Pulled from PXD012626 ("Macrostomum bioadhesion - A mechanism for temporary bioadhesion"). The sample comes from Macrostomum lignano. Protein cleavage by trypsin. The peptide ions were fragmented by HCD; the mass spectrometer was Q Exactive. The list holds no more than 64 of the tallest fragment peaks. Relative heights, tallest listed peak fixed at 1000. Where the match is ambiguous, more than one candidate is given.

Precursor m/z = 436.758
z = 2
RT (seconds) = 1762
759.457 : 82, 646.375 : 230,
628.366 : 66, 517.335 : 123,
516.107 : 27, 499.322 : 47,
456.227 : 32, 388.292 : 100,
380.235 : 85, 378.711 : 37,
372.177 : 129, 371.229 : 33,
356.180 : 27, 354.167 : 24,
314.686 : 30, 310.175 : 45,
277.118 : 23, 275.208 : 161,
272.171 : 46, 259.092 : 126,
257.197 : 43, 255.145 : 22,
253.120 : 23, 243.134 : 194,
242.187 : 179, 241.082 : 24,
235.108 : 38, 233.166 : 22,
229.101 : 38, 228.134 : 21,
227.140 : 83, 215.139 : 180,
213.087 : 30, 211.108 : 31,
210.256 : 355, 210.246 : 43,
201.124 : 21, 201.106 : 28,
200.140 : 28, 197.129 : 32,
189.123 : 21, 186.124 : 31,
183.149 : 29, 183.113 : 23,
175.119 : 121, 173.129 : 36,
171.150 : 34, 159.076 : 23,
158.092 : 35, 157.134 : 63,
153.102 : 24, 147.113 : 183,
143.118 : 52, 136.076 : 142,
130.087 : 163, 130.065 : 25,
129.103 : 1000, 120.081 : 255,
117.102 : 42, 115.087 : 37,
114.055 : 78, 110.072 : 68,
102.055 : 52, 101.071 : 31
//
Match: [Acetyl]-ALEELKK (99%)
Modifications: acetylation on the N-terminus
Chemical formula: C39H69N9O13
Theoretical neutral mass: 871.5015 Da
Bond coverage: 6 of 6
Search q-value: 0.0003
Neutral mass: 871.501 Da
Stretches of unproven order: none
Ions assigned: 102.055: Imm-E, 114.055: b1, 129.103: y1-H2O, 130.087: y1-NH3, 147.113: y1, 227.140: b2, 257.197: y2-H2O, 275.208: y2, 314.686: y5-H2O^2, 354.167: internal-LEE-H2O, 356.180: b3, 371.229: y6-H2O^2, 372.177: internal-LEE, 380.235: y6^2, 388.292: y3, 499.322: y4-H2O, 517.335: y4, 628.366: y5-H2O, 646.375: y5, 759.457: y6